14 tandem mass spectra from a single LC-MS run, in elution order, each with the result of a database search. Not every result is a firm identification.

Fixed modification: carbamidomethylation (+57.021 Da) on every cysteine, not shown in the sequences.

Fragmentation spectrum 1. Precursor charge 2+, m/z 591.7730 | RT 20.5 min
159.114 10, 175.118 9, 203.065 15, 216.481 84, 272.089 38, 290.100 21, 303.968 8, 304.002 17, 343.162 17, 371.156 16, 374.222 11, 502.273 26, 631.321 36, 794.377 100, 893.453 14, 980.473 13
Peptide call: SDSVYEQQAR (99%)
Fragment ions:
- y1, 175.118
- b2, 203.065
- b3-H2O, 272.089
- b3, 290.100
- b4-H2O, 371.156
- y3, 374.222
- y4, 502.273
- y5, 631.321
- y6, 794.377
- y7, 893.453
- y8, 980.473

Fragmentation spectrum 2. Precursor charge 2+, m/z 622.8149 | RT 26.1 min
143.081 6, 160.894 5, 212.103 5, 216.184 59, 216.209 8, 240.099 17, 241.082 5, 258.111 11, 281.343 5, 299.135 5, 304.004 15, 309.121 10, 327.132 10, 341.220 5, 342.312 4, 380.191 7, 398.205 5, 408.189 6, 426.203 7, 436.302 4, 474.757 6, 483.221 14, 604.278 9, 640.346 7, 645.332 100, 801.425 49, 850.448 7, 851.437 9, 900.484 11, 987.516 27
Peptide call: EQSVGVPQTSGR (90%)
Fragment ions:
- b2-H2O, 240.099
- b2-NH3, 241.082
- b2, 258.111
- b3-H2O, 327.132
- b4-H2O, 426.203
- b5-H2O, 483.221
- y6, 645.332
- y8, 801.425
- y9, 900.484
- y10, 987.516

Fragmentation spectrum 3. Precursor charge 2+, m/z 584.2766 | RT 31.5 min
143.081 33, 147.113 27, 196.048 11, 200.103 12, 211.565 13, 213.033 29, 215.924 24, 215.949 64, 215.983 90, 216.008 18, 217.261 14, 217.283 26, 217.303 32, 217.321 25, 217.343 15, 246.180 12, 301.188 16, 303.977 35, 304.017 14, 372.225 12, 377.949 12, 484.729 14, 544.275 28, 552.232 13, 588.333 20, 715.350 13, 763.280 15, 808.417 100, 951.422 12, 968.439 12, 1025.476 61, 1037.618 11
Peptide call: AAGCGYENVVK (99%)
Fragment ions:
- b2, 143.081
- y1, 147.113
- b3, 200.103
- y2, 246.180
- y8^2+, 484.729
- y5, 588.333
- y7, 808.417
- y8-NH3, 951.422
- y8, 968.439
- y9, 1025.476

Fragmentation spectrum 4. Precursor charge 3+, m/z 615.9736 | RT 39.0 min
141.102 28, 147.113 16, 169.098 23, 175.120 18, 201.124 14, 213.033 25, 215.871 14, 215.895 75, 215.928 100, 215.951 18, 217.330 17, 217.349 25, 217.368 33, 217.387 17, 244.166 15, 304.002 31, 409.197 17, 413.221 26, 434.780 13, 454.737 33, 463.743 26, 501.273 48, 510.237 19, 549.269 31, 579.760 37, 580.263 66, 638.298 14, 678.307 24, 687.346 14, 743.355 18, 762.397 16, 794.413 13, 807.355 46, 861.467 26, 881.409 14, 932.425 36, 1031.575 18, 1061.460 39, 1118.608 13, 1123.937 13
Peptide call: KLM[Oxidation]HLADTIEEGTM[Oxidation]PK (90%)
Fragment ions:
- y1, 147.113
- y2, 244.166
- b7^2+, 413.221
- b8-H2O^2+, 454.737
- b8^2+, 463.743
- y5, 549.269
- y6, 678.307
- y7-CH4SO, 743.355
- y7, 807.355

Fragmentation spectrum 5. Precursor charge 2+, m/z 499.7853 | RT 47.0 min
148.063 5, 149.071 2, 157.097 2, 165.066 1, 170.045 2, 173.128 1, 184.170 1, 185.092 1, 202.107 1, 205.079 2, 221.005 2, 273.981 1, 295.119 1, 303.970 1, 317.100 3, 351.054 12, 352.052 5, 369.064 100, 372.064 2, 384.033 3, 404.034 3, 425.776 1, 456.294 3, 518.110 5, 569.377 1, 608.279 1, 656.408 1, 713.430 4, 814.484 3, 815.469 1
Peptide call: SPTGSLPALR (90%)
Fragment ions:
- a2, 157.097
- b2, 185.092
- y4, 456.294
- y5, 569.377
- y6, 656.408
- y7, 713.430
- y8, 814.484

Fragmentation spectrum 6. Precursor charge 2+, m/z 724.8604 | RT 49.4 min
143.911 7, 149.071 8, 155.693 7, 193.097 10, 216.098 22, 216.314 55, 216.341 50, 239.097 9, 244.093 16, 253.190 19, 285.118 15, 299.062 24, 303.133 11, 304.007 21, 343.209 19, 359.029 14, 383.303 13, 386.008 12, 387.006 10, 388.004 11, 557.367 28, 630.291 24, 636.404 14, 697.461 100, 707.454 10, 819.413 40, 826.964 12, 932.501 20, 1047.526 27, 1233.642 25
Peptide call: SQSVDIGSQGFPAR (90%)
Fragment ions:
- b2, 216.098
- b3-H2O, 285.118
- b3, 303.133
- y3, 343.209
- y8, 819.413
- y9, 932.501
- y10, 1047.526
- y12, 1233.642

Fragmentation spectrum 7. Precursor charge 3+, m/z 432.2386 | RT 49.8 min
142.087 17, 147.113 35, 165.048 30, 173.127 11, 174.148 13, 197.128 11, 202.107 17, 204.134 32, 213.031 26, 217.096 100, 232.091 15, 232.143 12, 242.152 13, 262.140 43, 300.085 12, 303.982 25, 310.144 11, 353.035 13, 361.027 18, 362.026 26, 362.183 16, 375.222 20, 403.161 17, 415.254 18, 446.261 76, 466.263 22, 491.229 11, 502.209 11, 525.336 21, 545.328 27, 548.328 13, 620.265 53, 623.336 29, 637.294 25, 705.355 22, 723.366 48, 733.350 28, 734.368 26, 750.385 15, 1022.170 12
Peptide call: QLHEELVALDK (99%)
Fragment ions:
- y1, 147.113
- b2, 242.152
- y2, 262.140
- b5-H2O^2+, 310.144
- b3-NH3, 362.183
- y3, 375.222
- y4, 446.261
- b4-NH3, 491.229
- y5, 545.328
- b5-NH3, 620.265
- b5, 637.294
- b6-NH3, 733.350
- b6, 750.385

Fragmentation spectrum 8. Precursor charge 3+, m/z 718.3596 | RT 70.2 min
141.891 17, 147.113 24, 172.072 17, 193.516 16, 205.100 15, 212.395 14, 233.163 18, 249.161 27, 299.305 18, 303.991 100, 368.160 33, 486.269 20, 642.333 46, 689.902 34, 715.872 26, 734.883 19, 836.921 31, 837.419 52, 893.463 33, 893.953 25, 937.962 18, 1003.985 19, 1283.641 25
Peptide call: FGYLNQFPTDEREPVNVK (90%)
Fragment ions:
- y1, 147.113
- b2, 205.100
- b3, 368.160
- y11^2+, 642.333
- y12^2+, 715.872
- y14^2+, 836.921
- y14^2+ 13C, 837.419
- y15^2+, 893.463
- b17^2+, 1003.985

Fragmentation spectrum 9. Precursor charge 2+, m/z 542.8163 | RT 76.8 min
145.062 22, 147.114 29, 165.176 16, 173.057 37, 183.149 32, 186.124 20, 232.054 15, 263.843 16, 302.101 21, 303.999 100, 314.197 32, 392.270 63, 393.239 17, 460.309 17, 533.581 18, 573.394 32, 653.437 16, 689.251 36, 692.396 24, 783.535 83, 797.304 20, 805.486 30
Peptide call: DGEPILISLK (99%)
Fragment ions:
- a2, 145.062
- y1, 147.114
- b2, 173.057
- b3, 302.101
- y7^2+, 392.270
- y4, 460.309
- y5, 573.394
- y7, 783.535

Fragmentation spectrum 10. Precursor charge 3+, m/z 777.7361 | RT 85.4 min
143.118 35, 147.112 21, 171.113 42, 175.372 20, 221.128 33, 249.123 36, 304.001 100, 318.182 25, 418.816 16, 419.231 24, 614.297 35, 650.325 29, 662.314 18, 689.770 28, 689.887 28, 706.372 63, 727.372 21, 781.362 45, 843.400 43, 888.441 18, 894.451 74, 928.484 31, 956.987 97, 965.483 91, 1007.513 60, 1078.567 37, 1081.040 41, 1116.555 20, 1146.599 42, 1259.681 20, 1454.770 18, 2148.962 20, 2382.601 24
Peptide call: VAFTGSTDVGHLIQQASSASNLK (90%)
Fragment ions:
- a2, 143.118
- y1, 147.112
- b2, 171.113
- int. FT-CO, 221.128
- int. FT, 249.123
- b3, 318.182
- b4, 419.231
- y13-H2O^2+, 689.887
- y7, 706.372
- y9-NH3, 888.441
- y18^2+, 928.484
- y19^2+, 956.987
- y20^2+, 1007.513
- y21^2+, 1081.040
- y22^2+, 1116.555
- y11, 1146.599
- y12, 1259.681
Probably mixed in: GSFGELALMYNTPR, 2+, precursor 778.38. Ions: y5 650.325, b7 662.314, y6 781.362, y7 894.451, y8 965.483, y9 1078.567

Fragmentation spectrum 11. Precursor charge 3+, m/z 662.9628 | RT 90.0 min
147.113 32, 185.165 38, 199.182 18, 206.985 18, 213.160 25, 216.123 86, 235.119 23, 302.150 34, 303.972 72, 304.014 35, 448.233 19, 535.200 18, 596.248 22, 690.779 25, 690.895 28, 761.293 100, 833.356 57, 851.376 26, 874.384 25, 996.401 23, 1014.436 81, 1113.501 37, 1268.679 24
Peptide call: HPWDDISYVLPEHM[Oxidation]TM (55%); or HPWDDISYVLPEHMTM[Oxidation] (30%)
Fragment ions for the leading candidate:
- int. VL-CO, 185.165
- int. VL, 213.160
- b2, 235.119
- y4, 535.200
- y6, 761.293
- b7-H2O, 833.356
- b7, 851.376
- y7, 874.384
- b8-H2O, 996.401
- b8, 1014.436
- b9, 1113.501

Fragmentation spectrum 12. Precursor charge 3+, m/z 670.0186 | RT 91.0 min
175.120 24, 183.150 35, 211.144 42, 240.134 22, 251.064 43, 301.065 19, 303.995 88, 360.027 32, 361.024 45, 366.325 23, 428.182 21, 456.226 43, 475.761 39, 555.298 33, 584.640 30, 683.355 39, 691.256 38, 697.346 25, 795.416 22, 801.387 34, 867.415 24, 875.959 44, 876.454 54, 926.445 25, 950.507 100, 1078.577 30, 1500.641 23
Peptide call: GSIPLFWEQPGIQVGSHR (90%)
Fragment ions:
- y1, 175.120
- b3-H2O, 240.134
- y4, 456.226
- y9^2+, 475.761
- y5, 555.298
- y6, 683.355
- y12^2+, 697.346
- int. PLFWEQ, 801.387
- y15^2+, 875.959
- y15^2+ 13C, 876.454
- y9, 950.507
- y10, 1078.577

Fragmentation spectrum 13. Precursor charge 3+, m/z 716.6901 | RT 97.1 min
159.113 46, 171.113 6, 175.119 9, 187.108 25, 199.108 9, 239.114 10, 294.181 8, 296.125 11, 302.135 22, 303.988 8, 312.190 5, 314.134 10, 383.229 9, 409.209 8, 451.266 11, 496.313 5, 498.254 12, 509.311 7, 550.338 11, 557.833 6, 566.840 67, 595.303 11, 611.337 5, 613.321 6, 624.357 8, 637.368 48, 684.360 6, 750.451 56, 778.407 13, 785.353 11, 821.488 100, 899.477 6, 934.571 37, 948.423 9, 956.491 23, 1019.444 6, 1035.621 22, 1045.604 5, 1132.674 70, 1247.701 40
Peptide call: TSPIFHAVLYAYGNEFYR (60%)
Fragment ions:
- y1, 175.119
- y6, 785.353
- y7, 948.423
- y8, 1019.444

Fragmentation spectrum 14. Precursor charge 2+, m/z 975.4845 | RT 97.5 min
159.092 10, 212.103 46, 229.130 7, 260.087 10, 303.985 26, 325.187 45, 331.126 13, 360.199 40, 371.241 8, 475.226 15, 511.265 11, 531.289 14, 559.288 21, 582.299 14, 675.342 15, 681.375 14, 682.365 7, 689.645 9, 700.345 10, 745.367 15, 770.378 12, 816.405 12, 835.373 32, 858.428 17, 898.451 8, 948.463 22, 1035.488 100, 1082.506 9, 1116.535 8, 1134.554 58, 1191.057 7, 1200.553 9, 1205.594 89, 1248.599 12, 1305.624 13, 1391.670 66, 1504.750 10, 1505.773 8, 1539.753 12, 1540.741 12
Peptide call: FSPNLWAVSLCTVDGQR (99%)
Fragment ions:
- imm. W, 159.092
- int. PN, 212.103
- int. PNL, 325.187
- y3, 360.199
- y4, 475.226
- int. PNLW, 511.265
- a5, 531.289
- b5, 559.288
- int. PNLWA, 582.299
- y6, 675.342
- int. PNLWAV, 681.375
- b6, 745.367
- b7, 816.405
- y7, 835.373
- y15^2+, 858.428
- b8-NH3, 898.451
- y8, 948.463
- y9, 1035.488
- y10, 1134.554
- y11, 1205.594
- y12, 1391.670
- y13, 1504.750

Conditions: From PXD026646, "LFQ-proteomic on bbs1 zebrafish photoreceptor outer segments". Species: Danio rerio. Study of the role of Bbs1/BBSome in zebrafish photoreceptor outer segment protein composition. Outer segments were mechanically isolated and sucrose-gradient enriched from adult (5 month) zygotic bbs1 mutants and wild-type sibling controls (4 pooled samples each) and analysed by label-free quantitative proteomics. Recorded for this sample: material: photoreceptor outer segments (retina); genotype: bbs1 knockout; time: adult, 5 months; extract: sucrose gradient enriched outer segments. Protease for the digest: trypsin. The fragmentation method was HCD, and the measurements were made on Q Exactive HF.